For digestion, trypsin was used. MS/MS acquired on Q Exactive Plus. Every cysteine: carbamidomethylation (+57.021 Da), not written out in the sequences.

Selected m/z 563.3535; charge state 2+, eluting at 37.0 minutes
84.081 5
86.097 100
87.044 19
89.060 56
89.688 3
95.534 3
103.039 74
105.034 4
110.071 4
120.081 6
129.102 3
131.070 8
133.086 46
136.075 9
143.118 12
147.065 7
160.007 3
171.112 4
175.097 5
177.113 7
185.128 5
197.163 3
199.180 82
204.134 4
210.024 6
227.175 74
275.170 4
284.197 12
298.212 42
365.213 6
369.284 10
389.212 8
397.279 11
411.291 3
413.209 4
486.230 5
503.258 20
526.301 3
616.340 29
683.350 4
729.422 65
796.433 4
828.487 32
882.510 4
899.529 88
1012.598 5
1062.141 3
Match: LLAVLLNNAGK
Match confidence: high
Next best: none
Mods: none
Monoisotopic mass: 1124.6917 Da
Mass error: +0.6 ppm
Explained intensity: 69%
Bond coverage: 8 of 10
Order not fixed by the main ion series: G10-K11
Fragment matches: 86.097 (imm L/I); 899.529 (y9); 199.180 (a2); 227.175 (b2); 729.422 (y7); 298.212 (b3); 828.487 (y8); 616.340 (y6); 503.258 (y5); 284.197 (int LAV); 143.118 (int AV-CO); 397.279 (b4); 369.284 (a4); 389.212 (y4); 365.213 (y7^2); 185.128 (int LA); 486.230 (y5-NH3); 84.081 (imm K-NH3); 882.510 (y9-NH3); 171.112 (int AV); 204.134 (y2); 413.209 (int LNNA); 275.170 (y3); 129.102 (y1-H2O)